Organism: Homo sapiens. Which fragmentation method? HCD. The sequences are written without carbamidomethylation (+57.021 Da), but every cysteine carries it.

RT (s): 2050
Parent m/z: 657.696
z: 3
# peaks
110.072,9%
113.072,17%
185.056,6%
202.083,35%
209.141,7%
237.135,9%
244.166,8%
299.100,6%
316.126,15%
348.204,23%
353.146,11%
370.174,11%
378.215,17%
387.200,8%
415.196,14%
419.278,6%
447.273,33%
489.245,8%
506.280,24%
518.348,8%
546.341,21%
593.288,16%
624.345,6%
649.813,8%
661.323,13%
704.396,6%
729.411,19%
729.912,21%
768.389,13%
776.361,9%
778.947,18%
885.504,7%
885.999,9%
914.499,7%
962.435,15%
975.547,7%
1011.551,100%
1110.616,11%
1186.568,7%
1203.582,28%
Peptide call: SNNVVPIHVPPTTENKPK
ID confidence: 0.99
Alternatives: none found
Theoretical neutral mass: 1970.0585 Da; Share of listed intensity explained: 64%; Order taken from the database: S1-N2, P6-I7, P11-K16, P17-K18
Peak annotations: 1011.551 (y9), 202.083 (b2), 447.273 (VPIH internal), 506.280 (y9++), 348.204 (PIH internal), 729.912 (y13++ 13C), 729.411 (y13++), 778.947 (y14++), 316.126 (b3), 415.196 (b4), 1110.616 (y10), 237.135 (HV internal), 885.999 (y16++ 13C), 110.072 (Imm-H), 244.166 (y2), 387.200 (a4), 914.499 (y8), 885.504 (y16++), 209.141 (HV-CO internal), 185.056 (b2-NH3), 299.100 (b3-NH3), 624.345 (y11++)